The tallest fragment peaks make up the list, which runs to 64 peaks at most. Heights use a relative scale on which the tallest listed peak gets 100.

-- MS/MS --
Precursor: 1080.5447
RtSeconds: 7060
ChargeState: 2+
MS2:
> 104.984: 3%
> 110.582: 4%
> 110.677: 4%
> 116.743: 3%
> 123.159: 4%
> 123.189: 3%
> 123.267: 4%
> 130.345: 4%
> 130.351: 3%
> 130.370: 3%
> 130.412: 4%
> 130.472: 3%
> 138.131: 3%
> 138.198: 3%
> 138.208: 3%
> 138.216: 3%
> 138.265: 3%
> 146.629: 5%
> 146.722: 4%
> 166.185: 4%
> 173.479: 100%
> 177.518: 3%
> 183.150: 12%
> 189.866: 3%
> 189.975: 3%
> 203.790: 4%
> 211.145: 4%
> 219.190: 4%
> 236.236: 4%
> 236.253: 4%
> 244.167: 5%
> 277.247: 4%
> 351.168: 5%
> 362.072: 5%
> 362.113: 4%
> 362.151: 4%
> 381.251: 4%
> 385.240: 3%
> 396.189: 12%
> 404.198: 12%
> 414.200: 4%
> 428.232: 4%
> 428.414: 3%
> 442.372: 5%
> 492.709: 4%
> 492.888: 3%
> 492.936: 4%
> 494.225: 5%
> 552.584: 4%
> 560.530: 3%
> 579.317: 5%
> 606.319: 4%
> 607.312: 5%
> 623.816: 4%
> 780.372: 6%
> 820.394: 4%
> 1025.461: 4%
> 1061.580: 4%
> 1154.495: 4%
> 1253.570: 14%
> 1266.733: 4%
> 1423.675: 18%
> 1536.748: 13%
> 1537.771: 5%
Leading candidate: ELGNPILGIVENMGGYVC(cam)PK
Estimated probability: 90%
Share of listed intensity explained: 27% | Bonds covered: 9 of 19 | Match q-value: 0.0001 | Species: Nitratidesulfovibrio vulgaris | Order not shown by the fragments: E1-N4, P5-I6, G8-I9, N12-M13, G14-V17, P19-K20
Labelled peaks: 1423.675 y13 | 1253.570 y11 | 1536.748 y14 | 396.189 b4-H2O | 404.198 y3 | 780.372 y7 | 607.312 b6-NH3 | 494.225 b5-NH3 | 244.167 y2 | 1154.495 y10 | 381.251 int PILG | 1025.461 y9 | 606.319 b6-H2O | 414.200 b4

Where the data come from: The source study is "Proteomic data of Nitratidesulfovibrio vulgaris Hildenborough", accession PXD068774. The sample analysed here came from Nitratidesulfovibrio vulgaris str. Hildenborough. Experimental condition: strain: Hildenborough DSM 644; material: whole cell pellet; treatment: no sulfamethoxazole; dose: 0 µM; medium: hydrogen, acetate, sulfate; time: day 31, late stationary phase; extract: tryptic digest of crude extract. The peptides come from proteins digested with trypsin. The fragmentation method was HCD, and the measurements were made on Orbitrap Fusion.